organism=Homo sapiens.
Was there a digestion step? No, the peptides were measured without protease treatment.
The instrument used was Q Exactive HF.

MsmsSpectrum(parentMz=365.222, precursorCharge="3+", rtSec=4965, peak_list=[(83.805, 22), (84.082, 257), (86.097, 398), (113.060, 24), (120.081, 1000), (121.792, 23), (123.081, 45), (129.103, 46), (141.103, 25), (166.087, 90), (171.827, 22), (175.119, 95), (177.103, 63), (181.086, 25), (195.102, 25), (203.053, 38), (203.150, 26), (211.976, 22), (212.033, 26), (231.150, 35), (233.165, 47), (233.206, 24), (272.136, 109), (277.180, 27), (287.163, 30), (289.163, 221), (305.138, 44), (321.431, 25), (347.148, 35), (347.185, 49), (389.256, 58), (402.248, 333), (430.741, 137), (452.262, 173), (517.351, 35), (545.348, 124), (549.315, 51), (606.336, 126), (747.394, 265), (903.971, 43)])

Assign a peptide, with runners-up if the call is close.
KLFVGFLNR 0.99

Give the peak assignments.
y1 at 175.119, y2 at 289.163, y3 at 402.248, y4 at 549.315, y5 at 606.336, b3 at 389.256, b5 at 545.348, y2-NH3 at 272.136, a5 at 517.351, K-NH3 immonium at 84.082, L/I immonium at 86.097, F immonium at 120.081

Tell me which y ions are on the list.
y1, y2, y3, y4 and y5.

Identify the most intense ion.
That peak, m/z 120.081, is F immonium: the immonium ion of phenylalanine.

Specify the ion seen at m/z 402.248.
For m/z 402.248, the assignment is y3: the last 3 residues (LNR), charge 1+.

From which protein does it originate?
Sphingomyelin phosphodiesterase 4 (SMPD4, Q9NXE4), residues 482 to 490.